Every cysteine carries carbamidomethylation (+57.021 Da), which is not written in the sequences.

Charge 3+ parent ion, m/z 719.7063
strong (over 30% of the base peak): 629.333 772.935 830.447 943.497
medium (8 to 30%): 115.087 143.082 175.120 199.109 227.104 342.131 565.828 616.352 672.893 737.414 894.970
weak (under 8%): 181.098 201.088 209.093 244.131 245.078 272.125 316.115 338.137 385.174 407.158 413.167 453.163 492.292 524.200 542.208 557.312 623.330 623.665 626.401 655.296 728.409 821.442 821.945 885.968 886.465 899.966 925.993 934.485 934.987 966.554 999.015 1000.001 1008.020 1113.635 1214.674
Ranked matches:
* AAEPEDAELTFGSGRPQLLR (99%)
Molecular formula: C93H149N27O32 | Intensity explained: 93% | Cleavages seen: 12 of 19 | Protein: KN motif and ankyrin repeat domain-containing protein 4 (KANK4, Q5T7N3) | Protein positions: 142-161 | Taxon: Homo sapiens | Stretches of unproven order: G12-R15, P16-L19
Fragment assignments: 115.087 a2, 143.082 b2, 175.120 y1, 199.109 int EP-28, 201.088 int AE, 209.093 int EP-18, 227.104 int EP, 244.131 a3, 245.078 int ED, 272.125 b3, 316.115 int EDA, 342.131 int PED, 413.167 int PEDA, 492.292 y9^2, 542.208 int PEDAE, 557.312 y10-17^2, 565.828 y10^2, 616.352 y11^2, 626.401 y5, 629.333 y17^3, 655.296 int PEDAEL, 672.893 y12^2, 728.409 y13-18^2, 737.414 y13^2, 772.935 y14^2, 821.442 y15-18^2, 821.945 y15-18^2+i, 830.447 y15^2, 885.968 y16-18^2, 886.465 y16-18^2+i, 894.970 y16^2, 934.485 y17-18^2, 934.987 y17-17^2, 943.497 y17^2, 966.554 y9-17, 999.015 y18-18^2, 1008.020 y18^2, 1214.674 y11-17

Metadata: Organism(s): Homo sapiens. How were the ions fragmented? By HCD.